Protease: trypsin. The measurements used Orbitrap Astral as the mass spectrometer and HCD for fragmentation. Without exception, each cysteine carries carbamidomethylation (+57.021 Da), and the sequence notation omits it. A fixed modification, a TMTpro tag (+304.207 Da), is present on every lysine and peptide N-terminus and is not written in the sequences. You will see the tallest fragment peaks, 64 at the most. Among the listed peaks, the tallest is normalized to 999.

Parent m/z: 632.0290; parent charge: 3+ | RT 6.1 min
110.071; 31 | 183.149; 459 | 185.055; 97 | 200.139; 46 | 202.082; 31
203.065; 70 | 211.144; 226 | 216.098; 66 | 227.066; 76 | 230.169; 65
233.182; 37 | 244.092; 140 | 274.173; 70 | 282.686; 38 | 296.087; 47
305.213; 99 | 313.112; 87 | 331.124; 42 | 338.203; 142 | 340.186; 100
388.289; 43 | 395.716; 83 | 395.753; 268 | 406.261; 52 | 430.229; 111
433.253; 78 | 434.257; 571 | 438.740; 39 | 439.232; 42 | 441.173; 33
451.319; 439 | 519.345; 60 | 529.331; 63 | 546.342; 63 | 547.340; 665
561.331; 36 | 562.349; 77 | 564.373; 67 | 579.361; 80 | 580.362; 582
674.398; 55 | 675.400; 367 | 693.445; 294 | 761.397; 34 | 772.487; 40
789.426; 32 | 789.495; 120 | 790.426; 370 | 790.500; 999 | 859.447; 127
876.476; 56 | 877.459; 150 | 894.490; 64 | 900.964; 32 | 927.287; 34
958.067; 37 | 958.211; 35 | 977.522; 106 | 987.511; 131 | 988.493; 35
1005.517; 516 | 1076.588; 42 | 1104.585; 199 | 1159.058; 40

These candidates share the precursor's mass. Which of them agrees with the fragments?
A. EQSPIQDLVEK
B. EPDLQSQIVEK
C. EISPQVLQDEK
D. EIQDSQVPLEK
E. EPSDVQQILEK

Final answer: D, EIQDSQVPLEK. Count of matched b and y ions: 3 for A, 3 for B, 4 for C, 12 for D and 4 for E.

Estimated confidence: confident, 99%
Assignments: {"183.149": "PL-28 internal", "185.055": "DS-18 internal", "203.065": "DS internal", "211.144": "PL internal", "216.098": "SQ internal", "244.092": "QD internal", "305.213": "cleaved tag", "313.112": "QDS-18 internal", "331.124": "QDS internal", "340.186": "PLE internal", "395.753": "y4^2", "406.261": "a1", "434.257": "b1", "451.319": "y1", "519.345": "a2", "529.331": "b2-18", "547.340": "b2", "562.349": "y2-18", "580.362": "y2", "675.400": "b3", "693.445": "y3", "772.487": "y4-18", "790.426": "b4", "790.500": "y4", "859.447": "b5-18", "877.459": "b5", "977.522": "a6", "987.511": "b6-18", "988.493": "b6-17", "1005.517": "b6", "1076.588": "a7", "1104.585": "b7"}